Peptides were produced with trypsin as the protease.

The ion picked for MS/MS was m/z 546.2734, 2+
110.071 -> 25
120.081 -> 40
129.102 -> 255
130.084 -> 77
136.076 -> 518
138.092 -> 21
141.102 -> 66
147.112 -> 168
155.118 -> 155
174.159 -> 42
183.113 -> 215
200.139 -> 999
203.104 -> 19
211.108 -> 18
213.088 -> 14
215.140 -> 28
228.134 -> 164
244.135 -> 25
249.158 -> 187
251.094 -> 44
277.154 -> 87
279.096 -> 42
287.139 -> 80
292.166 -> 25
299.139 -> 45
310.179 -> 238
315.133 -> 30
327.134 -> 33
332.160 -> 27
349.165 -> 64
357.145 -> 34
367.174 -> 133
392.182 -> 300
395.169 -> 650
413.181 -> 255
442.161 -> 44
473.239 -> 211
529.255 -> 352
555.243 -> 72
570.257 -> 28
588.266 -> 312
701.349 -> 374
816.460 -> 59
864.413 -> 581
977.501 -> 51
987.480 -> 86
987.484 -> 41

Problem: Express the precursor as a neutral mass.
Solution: Neutral mass = 2 × (m/z − 1.00728) = 1090.532 Da.

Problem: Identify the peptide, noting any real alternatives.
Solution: {"NLYIDYYK": "secure, 99%"}

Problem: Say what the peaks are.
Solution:
200.139	a2
864.413	y6
136.076	imm Y
701.349	y5
588.266	y4
392.182	internal-YID
129.102	y1-H2O
310.179	y2
473.239	y3
249.158	internal-LY-CO
147.112	y1
228.134	b2
277.154	internal-LY
130.084	y1-NH3
555.243	internal-YIDY
977.501	y7
299.139	internal-YY-CO
442.161	internal-DYY
279.096	internal-DY
327.134	internal-YY
570.257	y4-H2O
292.166	y2-H2O
211.108	b2-NH3

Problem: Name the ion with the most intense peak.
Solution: That's a2 at m/z 200.139, in other words the first 2 residues (NL), charge 1+, minus CO.

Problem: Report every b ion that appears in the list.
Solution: b2.

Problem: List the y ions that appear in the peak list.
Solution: y1, y2, y3, y4, y5, y6 and y7.